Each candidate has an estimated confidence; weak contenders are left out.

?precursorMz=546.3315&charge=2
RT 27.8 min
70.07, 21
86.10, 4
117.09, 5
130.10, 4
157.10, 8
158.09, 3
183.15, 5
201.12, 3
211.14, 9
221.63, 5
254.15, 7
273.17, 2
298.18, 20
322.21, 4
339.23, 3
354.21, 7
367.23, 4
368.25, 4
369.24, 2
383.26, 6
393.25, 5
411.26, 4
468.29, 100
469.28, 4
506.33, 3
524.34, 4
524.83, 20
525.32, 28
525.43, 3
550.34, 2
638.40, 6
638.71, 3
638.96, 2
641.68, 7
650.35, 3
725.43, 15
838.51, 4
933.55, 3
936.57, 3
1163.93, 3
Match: (carb)-LPLSLPVGPR [0.90]
Monoisotopic mass: 1090.6499 Da
Explained intensity: 71%
Residues whose order the peaks leave open: P6-R10
Fragment annotation: 525.32 y5; 638.40 y6; 725.43 y7; 838.51 y8; 468.29 y9++; 157.10 b1; 254.15 b2; 367.23 b3; 158.09 y1-NH3; 354.21 y7-H2O++; 339.23 a3; 183.15 internal PL-CO; 201.12 internal LS; 211.14 internal PL; 298.18 internal PLS; 70.07 imm(P); 86.10 imm(L/I)

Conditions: For digestion, trypsin was used. The data were collected using CID fragmentation.